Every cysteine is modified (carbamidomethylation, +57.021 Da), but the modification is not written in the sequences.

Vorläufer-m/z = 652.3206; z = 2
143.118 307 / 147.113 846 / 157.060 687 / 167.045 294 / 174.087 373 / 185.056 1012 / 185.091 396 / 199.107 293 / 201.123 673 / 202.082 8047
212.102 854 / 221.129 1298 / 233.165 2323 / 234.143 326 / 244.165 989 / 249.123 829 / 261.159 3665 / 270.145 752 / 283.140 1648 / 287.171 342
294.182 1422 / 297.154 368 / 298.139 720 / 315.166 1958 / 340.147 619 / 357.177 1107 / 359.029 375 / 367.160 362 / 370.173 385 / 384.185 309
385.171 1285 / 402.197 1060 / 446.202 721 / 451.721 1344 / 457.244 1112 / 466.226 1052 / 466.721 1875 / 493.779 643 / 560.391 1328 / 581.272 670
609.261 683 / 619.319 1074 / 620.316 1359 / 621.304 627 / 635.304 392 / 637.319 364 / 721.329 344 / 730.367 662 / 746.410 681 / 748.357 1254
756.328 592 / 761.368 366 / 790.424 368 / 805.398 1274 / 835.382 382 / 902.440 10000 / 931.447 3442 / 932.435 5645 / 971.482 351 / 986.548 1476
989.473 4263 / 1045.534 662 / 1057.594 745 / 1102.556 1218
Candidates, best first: {"SNLSPGQYYFK": "high"}
Mods: none
Error: +1.7 ppm
Share of listed intensity explained: 48%
Cleavages seen: 6 of 10
Residues the ladder does not order: S1-N2, P5-Y8
What each peak is: 147.113 -> y1+ +K, 294.182 -> y2+ +F, 457.244 -> y3+ +Y, 902.440 -> y7+, 451.721 -> y7++, 989.473 -> y8+ +S, 1102.556 -> y9+ +L, 202.082 -> b2+ +SN, 315.166 -> b3+ +L, 402.197 -> b4+ +S, 185.056 -> b2-NH3+, 297.154 -> b3-H2O+, 298.139 -> b3-NH3+, 384.185 -> b4-H2O+, 385.171 -> b4-NH3+, 174.087 -> a2+, 287.171 -> a3+, 185.091 -> internal SP, 201.123 -> internal LS, 283.140 -> internal PGQ, 370.173 -> internal SPGQ, 446.202 -> internal PGQY

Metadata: Source organism: Homo sapiens. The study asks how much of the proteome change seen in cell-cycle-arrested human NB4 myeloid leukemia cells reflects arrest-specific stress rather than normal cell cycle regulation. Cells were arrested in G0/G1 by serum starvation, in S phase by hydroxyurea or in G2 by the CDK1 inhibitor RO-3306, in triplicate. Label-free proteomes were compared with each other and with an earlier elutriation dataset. Sample details: strain: NB4; material: cells; medium: RPMI-1640; method: label-free nanoLC-MS/MS, Q Exactive, Top10 HCD. Frag. method: HCD.